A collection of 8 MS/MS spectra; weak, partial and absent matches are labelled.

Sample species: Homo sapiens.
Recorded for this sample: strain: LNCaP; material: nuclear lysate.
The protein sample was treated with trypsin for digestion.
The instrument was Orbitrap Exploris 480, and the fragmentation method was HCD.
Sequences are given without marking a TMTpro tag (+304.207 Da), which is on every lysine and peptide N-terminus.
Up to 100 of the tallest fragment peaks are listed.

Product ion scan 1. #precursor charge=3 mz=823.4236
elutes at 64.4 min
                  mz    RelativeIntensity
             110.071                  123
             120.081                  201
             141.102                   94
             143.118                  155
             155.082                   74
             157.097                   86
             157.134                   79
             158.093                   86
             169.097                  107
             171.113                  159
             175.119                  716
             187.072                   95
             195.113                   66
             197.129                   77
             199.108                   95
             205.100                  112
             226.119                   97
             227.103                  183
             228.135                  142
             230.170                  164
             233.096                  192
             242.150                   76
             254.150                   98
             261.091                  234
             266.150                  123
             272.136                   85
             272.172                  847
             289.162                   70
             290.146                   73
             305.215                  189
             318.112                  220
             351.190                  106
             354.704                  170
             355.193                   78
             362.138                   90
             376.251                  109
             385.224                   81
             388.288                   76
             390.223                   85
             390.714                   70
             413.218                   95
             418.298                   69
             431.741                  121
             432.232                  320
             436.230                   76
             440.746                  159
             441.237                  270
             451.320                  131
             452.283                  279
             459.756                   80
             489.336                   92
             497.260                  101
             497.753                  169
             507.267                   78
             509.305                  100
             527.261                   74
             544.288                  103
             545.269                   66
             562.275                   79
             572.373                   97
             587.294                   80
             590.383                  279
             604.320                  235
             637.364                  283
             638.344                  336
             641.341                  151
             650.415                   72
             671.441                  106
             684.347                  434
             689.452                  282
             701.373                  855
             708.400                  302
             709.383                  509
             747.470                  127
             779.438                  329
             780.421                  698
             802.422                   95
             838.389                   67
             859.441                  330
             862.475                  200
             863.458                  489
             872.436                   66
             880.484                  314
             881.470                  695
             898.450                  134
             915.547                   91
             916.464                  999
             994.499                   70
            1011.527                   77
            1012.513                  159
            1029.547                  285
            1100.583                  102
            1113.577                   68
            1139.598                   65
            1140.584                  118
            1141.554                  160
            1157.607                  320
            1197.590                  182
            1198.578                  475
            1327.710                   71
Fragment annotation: 175.119 = y1+ +R | 289.162 = y2+ +N | 436.230 = y3+ +F | 507.267 = y4+ +A | 604.320 = y5+ +P | 701.373 = y6+ +P | 351.190 = y6++ | 802.422 = y7+ +T | 859.441 = y8+ +G | 916.464 = y9+ +G | 1029.547 = y10+ +I | 1100.583 = y11+ +A | 1157.607 = y12+ +G | 1327.710 = y14+ +GI | 452.283 = b1+ +F | 509.305 = b2+ +G | 638.344 = b3+ +Q[Deamidated] | 709.383 = b4+ +A | 780.421 = b5+ +A | 881.470 = b6+ +T | 1012.513 = b7+ +M | 1141.554 = b8+ +E | 1198.578 = b9+ +G | 158.093 = y1-NH3+ | 272.136 = y2-NH3+ | 587.294 = y5-NH3+ | 684.347 = y6-NH3+ | 898.450 = y9-H2O+ | 1139.598 = y12-H2O+ | 1140.584 = y12-NH3+ | 863.458 = b6-H2O+ | 994.499 = b7-H2O+ | 141.102 = internal-PA-CO | 143.118 = internal-GI-CO | 169.097 = internal-PA | 171.113 = internal-GI | 187.072 = internal-GQ[Deamidated] | 195.113 = internal-PP | 199.108 = internal-TP | 205.100 = internal-TM-CO | 228.135 = internal-GIG | 233.096 = internal-TM | 242.150 = internal-IGA | 261.091 = internal-ME | 266.150 = internal-PPA | 318.112 = internal-MEG | 362.138 = internal-TME | 413.218 = internal-PPAF | 527.261 = internal-PPAFN | 120.081 = imm F | 305.215 = whole tag
Suggested sequence: FGQ[Deamidated]AATMEGIGAIGGTPPAFNR (confidence 90%)

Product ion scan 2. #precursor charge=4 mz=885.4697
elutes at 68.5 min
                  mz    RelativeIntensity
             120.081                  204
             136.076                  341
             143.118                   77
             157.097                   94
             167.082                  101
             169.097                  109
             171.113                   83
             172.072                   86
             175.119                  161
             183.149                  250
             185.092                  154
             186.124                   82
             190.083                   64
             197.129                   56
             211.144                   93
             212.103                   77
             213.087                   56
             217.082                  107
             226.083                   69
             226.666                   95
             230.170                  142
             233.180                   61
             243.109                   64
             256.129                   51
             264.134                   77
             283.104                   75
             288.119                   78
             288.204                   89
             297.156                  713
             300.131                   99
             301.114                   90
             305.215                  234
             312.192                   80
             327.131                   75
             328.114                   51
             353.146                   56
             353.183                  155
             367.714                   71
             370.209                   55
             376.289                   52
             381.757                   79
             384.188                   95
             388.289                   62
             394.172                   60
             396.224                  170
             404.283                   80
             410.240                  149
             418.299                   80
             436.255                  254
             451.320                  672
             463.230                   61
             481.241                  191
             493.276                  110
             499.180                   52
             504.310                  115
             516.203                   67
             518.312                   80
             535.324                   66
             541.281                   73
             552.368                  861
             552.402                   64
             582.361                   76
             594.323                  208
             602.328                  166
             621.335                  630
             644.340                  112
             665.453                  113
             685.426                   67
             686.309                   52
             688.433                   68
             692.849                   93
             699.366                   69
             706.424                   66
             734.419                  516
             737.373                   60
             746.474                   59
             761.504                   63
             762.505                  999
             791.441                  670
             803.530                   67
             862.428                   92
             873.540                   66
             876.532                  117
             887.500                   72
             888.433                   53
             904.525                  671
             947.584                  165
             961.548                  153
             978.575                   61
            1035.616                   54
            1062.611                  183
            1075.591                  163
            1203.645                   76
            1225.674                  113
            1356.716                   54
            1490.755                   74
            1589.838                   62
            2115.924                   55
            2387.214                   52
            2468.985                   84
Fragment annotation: 451.320 = y1+ +K | 552.368 = y2+ +T | 665.453 = y3+ +I | 762.505 = y4+ +P | 381.757 = y4++ | 947.584 = y6+ +GQ | 1062.611 = y7+ +N[Deamidated] | 1225.674 = y8+ +Y | 1356.716 = y9+ +M | 436.255 = b1+ +M | 493.276 = b2+ +G | 621.335 = b3+ +Q | 734.419 = b4+ +L | 791.441 = b5+ +G | 904.525 = b6+ +L | 961.548 = b7+ +G | 1075.591 = b8+ +N | 1203.645 = b9+ +Q | 1490.755 = b12+ +TDA | 1589.838 = b13+ +V | 873.540 = y5-NH3+ | 887.500 = b6-NH3+ | 706.424 = a4+ | 876.532 = a6+ | 143.118 = internal-LG-CO | 157.097 = internal-PS-CO | 167.082 = internal-PS-H2O | 169.097 = internal-PA | 171.113 = internal-LG | 172.072 = internal-GN | 183.149 = internal-PI-CO | 185.092 = internal-PS | 197.129 = internal-VP | 211.144 = internal-PI | 217.082 = internal-TD | 243.109 = internal-NQ | 256.129 = internal-SPA | 288.119 = internal-TDA | 297.156 = internal-PAQ | 300.131 = internal-GNQ | 301.114 = internal-N[Deamidated]GQ | 312.192 = internal-PIT | 353.183 = internal-PSPA | 384.188 = internal-SPAQ | 396.224 = internal-GQPI | 410.240 = internal-PAQI | 481.241 = internal-PSPAQ | 541.281 = internal-PAQIM | 594.323 = internal-PSPAQI | 136.076 = imm Y | 305.215 = whole tag
Suggested sequence: MGQLGLGNQTDAVPSPAQIMYN[Deamidated]GQPITK (confidence 99%)

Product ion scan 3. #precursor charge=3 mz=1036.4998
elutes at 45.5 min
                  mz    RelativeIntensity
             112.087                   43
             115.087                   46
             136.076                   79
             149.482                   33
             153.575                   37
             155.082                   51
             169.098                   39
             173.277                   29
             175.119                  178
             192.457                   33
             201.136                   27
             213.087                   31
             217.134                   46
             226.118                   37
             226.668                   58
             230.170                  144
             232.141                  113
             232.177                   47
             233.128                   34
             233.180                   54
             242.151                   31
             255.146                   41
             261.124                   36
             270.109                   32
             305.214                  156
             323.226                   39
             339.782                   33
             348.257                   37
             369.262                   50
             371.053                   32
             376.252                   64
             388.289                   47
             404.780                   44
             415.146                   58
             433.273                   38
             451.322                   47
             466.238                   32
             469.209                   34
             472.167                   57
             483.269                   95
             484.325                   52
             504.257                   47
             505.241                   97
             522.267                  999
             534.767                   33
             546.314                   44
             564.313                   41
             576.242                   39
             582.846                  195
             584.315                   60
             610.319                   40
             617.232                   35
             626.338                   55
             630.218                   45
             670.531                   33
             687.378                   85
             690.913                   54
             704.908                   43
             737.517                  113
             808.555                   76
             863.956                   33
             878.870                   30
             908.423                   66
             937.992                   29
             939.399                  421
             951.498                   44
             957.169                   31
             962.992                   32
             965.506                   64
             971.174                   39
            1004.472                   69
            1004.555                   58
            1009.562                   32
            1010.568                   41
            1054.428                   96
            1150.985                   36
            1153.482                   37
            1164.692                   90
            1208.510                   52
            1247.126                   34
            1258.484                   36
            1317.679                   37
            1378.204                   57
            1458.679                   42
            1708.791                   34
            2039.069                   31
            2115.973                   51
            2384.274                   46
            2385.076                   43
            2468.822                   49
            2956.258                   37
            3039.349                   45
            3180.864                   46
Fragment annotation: 175.119 = y1+ +R | 522.267 = y4+ +PYS | 939.399 = y9+ | 1054.428 = y10+ +N[Deamidated] | 576.242 = y11++ +P | 1208.510 = y12+ +G | 737.517 = b1+ +K | 369.262 = b1++ | 808.555 = b2+ +A | 404.780 = b2++ | 1164.692 = b6+ | 582.846 = b6++ | 704.908 = b8++ +PF | 504.257 = y4-H2O+ | 505.241 = y4-NH3+ | 155.082 = internal-PG | 169.098 = internal-AP | 213.087 = internal-DP | 226.118 = internal-APG | 233.128 = internal-PY-CO | 261.124 = internal-PY | 270.109 = internal-GPN[Deamidated] | 112.087 = imm R-NH3 | 136.076 = imm Y | 305.214 = whole tag
Suggested sequence: KAPGSDPFMSSGQGPN[Deamidated]GGMGDPYSR isolated at M+1 (confidence 90%)

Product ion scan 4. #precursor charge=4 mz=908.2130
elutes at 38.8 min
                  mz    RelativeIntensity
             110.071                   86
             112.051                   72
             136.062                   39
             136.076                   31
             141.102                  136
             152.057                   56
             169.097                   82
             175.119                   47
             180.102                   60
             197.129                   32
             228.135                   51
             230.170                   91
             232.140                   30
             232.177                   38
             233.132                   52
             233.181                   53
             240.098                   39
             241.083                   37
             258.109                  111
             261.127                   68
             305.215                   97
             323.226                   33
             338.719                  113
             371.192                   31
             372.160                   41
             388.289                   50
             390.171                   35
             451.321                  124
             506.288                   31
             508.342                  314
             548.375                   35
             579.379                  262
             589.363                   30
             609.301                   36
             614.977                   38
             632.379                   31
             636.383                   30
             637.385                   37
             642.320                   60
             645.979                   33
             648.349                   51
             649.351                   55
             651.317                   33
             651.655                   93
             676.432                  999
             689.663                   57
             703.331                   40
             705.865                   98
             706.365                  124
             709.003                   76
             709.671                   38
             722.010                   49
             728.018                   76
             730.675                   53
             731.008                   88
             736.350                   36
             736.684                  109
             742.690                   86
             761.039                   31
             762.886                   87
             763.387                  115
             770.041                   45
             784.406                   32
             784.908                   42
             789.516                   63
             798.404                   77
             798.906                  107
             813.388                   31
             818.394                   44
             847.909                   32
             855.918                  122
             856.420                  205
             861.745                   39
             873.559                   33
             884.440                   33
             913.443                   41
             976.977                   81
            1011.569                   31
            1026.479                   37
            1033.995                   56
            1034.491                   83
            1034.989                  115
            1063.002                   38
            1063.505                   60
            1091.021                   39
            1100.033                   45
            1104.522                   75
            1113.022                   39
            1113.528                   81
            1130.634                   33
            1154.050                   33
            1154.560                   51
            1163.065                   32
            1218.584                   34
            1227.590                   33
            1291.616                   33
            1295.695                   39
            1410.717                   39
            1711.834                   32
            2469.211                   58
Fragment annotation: 451.321 = y1+ +K | 508.342 = y2+ +G | 579.379 = y3+ +A | 676.432 = y4+ +P | 338.719 = y4++ | 789.516 = y5+ +I | 632.379 = b4+ | 1011.569 = b8+ | 506.288 = b8++ | 1295.695 = b10+ +FH | 648.349 = b10++ | 1410.717 = b11+ +D | 705.865 = b11++ | 762.886 = b12++ +N | 798.404 = b13++ +A | 855.918 = b14++ +N[Deamidated] | 976.977 = b17++ +GGQ | 651.655 = b17+++ | 1033.995 = b18++ +N | 689.663 = b18+++ | 1113.022 = b20++ +GT | 1104.522 = b20-NH3++ | 1154.050 = b21-NH3++ | 141.102 = internal-PA-CO | 169.097 = internal-PA | 228.135 = internal-VQ | 233.132 = internal-IM[Oxidation]-CO | 240.098 = internal-QE-H2O | 258.109 = internal-QE | 261.127 = internal-IM[Oxidation] | 371.192 = internal-QEI | 372.160 = internal-EIM[Oxidation]-H2O | 390.171 = internal-EIM[Oxidation] | 110.071 = imm H | 305.215 = whole tag | 706.365 = b11++ isotope | 763.387 = b12++ isotope | 798.906 = b13++ isotope | 856.420 = b14++ isotope | 1034.491 = b18++ isotope | 1034.989 = b18++ 2nd isotope | 1113.528 = b20++ isotope | 1154.560 = b21-NH3++ isotope
Suggested sequence: GRGGPPGQFHDNAN[Deamidated]GGQNGTVQEIM[Oxidation]IPAGK (confidence 98%)

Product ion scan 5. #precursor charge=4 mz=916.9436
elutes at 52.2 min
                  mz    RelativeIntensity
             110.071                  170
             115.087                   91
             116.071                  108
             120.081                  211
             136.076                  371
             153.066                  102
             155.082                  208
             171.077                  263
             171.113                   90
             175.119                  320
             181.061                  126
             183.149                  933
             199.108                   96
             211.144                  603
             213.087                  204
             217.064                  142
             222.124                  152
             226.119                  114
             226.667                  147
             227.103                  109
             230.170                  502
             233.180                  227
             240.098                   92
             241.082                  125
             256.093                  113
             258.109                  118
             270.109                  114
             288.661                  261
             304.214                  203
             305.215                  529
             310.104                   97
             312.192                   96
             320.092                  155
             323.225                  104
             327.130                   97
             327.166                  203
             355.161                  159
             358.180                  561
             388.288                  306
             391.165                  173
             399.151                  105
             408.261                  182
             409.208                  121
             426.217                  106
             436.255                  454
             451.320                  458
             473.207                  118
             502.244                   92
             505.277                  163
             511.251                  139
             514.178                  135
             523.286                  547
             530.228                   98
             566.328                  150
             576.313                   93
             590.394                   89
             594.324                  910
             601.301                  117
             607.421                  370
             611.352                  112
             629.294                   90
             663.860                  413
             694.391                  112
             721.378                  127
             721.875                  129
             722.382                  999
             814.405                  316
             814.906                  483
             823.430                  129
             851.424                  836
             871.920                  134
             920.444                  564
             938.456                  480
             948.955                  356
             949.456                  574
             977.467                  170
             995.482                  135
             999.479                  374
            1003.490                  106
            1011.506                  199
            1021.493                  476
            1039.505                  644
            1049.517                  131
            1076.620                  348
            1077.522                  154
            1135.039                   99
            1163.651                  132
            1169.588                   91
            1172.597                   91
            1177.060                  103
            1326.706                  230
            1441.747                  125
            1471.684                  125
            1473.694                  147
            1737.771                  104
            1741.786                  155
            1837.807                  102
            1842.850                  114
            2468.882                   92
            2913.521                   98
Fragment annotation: 451.320 = y1+ +K | 607.421 = y2+ +R | 304.214 = y2++ | 1076.620 = y6+ | 1163.651 = y7+ +S | 1326.706 = y8+ +Y | 663.860 = y8++ | 1441.747 = y9+ +D | 721.378 = y9++ | 814.405 = y11++ +GE | 871.920 = y12++ +D | 920.444 = y13++ +P | 948.955 = y14++ +G | 999.479 = y15++ +T | 1077.522 = y17++ +GV | 1135.039 = y18++ +N[Deamidated] | 436.255 = b1+ +M | 523.286 = b2+ +S | 594.324 = b3+ +A | 722.382 = b4+ +Q | 851.424 = b5+ +E | 938.456 = b6+ +S | 1039.505 = b7+ +T | 590.394 = y2-NH3+ | 505.277 = b2-H2O+ | 576.313 = b3-H2O+ | 1021.493 = b7-H2O+ | 408.261 = a1+ | 566.328 = a3+ | 694.391 = a4+ | 823.430 = a5+ | 1011.506 = a7+ | 155.082 = internal-GP | 171.113 = internal-TP-CO | 183.149 = internal-PI-CO | 199.108 = internal-TP | 211.144 = internal-PI | 213.087 = internal-PD | 240.098 = internal-QE-H2O | 258.109 = internal-QE | 270.109 = internal-GPD | 312.192 = internal-TPI | 320.092 = internal-M[Oxidation]N[Deamidated]G | 327.130 = internal-GPDG | 358.180 = internal-PIM[Oxidation] | 399.151 = internal-PDGE | 473.207 = internal-PIM[Oxidation]N[Deamidated] | 514.178 = internal-PDGED | 530.228 = internal-PIM[Oxidation]N[Deamidated]G | 629.294 = internal-PIM[Oxidation]N[Deamidated]GV | 136.076 = imm Y | 305.215 = whole tag | 721.875 = y9++ isotope | 814.906 = y11++ isotope | 949.456 = y14++ isotope
Suggested sequence: MSAQESTPIM[Oxidation]N[Deamidated]GVTGPDGEDYSPWADRK (confidence 70%); MSAQESTPIM[Oxidation]NGVTGPDGEDYSPWADRK isolated at M+1 (confidence 20%)
The extra dalton could be deamidation or an isotope peak.

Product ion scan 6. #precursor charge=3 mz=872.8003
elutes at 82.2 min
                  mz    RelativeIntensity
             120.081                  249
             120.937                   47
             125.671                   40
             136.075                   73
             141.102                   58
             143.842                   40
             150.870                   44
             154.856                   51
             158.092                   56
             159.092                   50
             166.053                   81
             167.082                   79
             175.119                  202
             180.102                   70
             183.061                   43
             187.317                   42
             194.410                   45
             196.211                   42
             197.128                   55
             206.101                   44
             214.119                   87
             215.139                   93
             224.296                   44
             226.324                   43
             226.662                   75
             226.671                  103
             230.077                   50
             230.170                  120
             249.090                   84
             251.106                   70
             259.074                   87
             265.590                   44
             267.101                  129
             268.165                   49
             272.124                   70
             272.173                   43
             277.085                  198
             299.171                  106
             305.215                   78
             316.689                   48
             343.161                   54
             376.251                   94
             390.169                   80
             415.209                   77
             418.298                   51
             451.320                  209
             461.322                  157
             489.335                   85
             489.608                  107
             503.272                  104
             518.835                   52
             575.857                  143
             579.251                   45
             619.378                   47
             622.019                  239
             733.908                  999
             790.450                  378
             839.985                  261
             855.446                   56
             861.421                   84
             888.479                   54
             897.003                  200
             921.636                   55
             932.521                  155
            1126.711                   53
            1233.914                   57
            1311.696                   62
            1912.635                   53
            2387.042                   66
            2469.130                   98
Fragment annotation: 166.053 = y1+ +M[Oxidation] | 267.101 = y2+ +T | 376.251 = b1+ +A | 489.335 = b2+ +L | 921.636 = b3+ +K | 461.322 = b3++ | 518.835 = b4++ +N[Deamidated] | 575.857 = b5++ +N | 619.378 = b6++ +S | 733.908 = b8++ +ND | 790.450 = b9++ +I | 839.985 = b10++ +V | 897.003 = b11++ +N | 932.521 = b12++ +A | 249.090 = y2-H2O+ | 197.128 = internal-LT-H2O | 214.119 = internal-VN | 215.139 = internal-LT | 230.077 = internal-N[Deamidated]N | 299.171 = internal-NAI | 343.161 = internal-NDI | 305.215 = whole tag
Suggested sequence: ALKN[Deamidated]NSNDIVNAIMELTM[Oxidation] (confidence 85%); ALKNN[Deamidated]SNDIVNAIMELTM[Oxidation] (confidence 10%)
Localization is not certain.

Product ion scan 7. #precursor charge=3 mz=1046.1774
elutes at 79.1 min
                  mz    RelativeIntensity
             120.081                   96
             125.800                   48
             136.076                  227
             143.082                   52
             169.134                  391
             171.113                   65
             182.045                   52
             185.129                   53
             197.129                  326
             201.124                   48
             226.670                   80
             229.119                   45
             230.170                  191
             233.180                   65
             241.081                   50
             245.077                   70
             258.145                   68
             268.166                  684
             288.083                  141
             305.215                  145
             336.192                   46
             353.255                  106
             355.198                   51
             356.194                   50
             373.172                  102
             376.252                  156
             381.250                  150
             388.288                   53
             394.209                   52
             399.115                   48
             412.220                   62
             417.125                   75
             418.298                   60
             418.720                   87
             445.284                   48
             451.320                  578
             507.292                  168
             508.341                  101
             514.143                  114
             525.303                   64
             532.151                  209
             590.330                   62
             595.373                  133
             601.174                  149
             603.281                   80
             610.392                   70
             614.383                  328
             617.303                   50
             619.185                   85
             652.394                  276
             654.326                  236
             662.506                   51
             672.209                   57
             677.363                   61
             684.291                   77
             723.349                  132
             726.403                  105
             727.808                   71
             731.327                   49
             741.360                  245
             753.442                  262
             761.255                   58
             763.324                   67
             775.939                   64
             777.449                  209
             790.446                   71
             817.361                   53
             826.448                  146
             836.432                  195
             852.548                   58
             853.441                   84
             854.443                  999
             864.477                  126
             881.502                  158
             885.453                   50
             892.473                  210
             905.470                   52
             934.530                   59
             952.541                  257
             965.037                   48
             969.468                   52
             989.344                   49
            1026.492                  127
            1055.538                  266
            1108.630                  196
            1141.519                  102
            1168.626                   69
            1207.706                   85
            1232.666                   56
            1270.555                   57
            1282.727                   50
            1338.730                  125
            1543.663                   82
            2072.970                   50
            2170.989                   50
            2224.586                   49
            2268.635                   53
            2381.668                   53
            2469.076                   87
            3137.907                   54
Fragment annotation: 451.320 = y1+ +K | 614.383 = y2+ +Y | 777.449 = y3+ +Y | 892.473 = y4+ +D | 1055.538 = y5+ +Y | 1168.626 = y6+ +L | 1338.730 = y8+ +GL | 726.403 = y9++ +L | 376.252 = b1+ +A | 507.292 = b2+ +M | 654.326 = b3+ +M[Oxidation] | 741.360 = b4+ +S | 854.443 = b5+ +I | 969.468 = b6+ +N[Deamidated] | 1026.492 = b7+ +G | 1141.519 = b8+ +D | 1270.555 = b9+ +E | 1543.663 = b12+ +DSA | 590.330 = b3-CH4SO+ | 677.363 = b4-CH4SO+ | 723.349 = b4-H2O+ | 790.446 = b5-CH4SO+ | 836.432 = b5-H2O+ | 905.470 = b6-CH4SO+ | 826.448 = a5+ | 288.083 = internal-N[Deamidated]GD | 373.172 = internal-SIN[Deamidated]G | 417.125 = internal-N[Deamidated]GDE | 136.076 = imm Y | 305.215 = whole tag
Suggested sequence: AMM[Oxidation]SIN[Deamidated]GDEDSAAALGLLYDYYK (confidence 95%)

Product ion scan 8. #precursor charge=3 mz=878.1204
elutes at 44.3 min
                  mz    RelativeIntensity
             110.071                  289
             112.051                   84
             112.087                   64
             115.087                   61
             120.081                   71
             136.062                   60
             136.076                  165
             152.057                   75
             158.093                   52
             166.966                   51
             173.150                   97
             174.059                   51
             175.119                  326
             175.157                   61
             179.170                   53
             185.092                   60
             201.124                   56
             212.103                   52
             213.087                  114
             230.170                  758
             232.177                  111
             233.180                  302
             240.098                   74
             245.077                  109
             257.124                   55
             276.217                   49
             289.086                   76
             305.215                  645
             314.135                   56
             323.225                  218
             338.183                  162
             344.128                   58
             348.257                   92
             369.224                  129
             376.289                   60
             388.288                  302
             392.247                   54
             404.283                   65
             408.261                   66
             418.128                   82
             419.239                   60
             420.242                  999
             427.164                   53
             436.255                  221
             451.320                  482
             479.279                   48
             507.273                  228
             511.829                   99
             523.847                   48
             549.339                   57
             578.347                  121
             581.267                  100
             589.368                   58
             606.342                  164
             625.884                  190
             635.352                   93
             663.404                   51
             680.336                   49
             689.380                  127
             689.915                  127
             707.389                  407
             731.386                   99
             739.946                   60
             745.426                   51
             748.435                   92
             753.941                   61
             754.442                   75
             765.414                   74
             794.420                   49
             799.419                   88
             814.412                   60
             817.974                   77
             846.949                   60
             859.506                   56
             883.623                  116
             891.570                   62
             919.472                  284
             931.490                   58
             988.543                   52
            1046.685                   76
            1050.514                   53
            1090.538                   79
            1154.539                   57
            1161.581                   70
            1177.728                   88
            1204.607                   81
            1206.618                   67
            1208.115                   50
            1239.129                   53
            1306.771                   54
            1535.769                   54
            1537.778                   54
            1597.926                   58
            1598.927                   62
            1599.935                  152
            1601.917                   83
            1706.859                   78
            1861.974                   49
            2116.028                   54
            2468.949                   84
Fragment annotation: 451.320 = y1+ +K | 883.623 = y2+ +K | 1046.685 = y3+ +Y | 523.847 = y3++ | 1177.728 = y4+ +M | 589.368 = y4++ | 1306.771 = y5+ +E | 420.242 = b1+ +N[Deamidated] | 507.273 = b2+ +S | 606.342 = b3+ +V | 707.389 = b4+ +T | 919.472 = b6+ +PD | 1050.514 = b7+ +M | 1861.974 = y10-CH4SO+ | 689.380 = b4-H2O+ | 392.247 = a1+ | 479.279 = a2+ | 578.347 = a3+ | 314.135 = internal-TPD | 344.128 = internal-PDM | 136.076 = imm Y | 305.215 = whole tag
Suggested sequence: N[Deamidated]SVTPDMM[Oxidation]EEMYKK (confidence 90%); N[Deamidated]SVTPDM[Oxidation]MEEMYKK (confidence 10%)
Localization is not certain.